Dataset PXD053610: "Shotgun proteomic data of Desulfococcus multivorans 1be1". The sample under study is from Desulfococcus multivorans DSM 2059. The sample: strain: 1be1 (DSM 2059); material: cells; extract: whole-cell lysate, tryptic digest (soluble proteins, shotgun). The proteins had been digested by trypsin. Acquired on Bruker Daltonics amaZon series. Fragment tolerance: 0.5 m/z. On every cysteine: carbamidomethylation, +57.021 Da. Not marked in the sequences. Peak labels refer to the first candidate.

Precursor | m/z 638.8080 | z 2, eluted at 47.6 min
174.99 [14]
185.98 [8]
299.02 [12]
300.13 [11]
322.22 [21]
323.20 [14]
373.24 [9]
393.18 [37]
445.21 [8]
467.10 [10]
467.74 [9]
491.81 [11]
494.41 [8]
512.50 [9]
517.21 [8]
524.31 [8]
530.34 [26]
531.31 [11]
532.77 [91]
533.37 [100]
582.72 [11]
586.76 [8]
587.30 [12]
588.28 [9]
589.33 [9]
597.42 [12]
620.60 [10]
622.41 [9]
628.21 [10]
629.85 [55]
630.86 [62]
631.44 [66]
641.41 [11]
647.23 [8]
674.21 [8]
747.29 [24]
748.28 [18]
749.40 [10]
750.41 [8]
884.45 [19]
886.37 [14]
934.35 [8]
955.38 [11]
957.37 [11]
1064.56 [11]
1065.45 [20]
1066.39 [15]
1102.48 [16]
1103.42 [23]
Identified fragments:
| m/z | ion |
|---|---|
| 174.99 | y1+ |
| 322.22 | y2+ |
| 393.18 | y3+ |
| 587.30 | y5+ |
| 467.10 | y8++ |
| 1064.56 | y9+ |
| 532.77 | y9++ |
| 884.45 | b8+ |
| 955.38 | b9+ |
| 1102.48 | b10+ |
| 373.24 | a4+ |
| 530.34 | y4+ or b5+ |
| 747.29 | y6+ or b7+ |
| 629.85 | prec-H2O++ |
Best candidate: IVMGECGHAFR (very high, 99%)
Modifications: only the fixed ones
Molecular formula: C54H85N17O15S2
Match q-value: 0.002
Protein match: 4Fe-4S ferredoxin-type domain-containing protein (dsmv_0154, S7V1P8)
Location: 270-280
Order taken from the database: I1-V2, G4-C6, G7-H8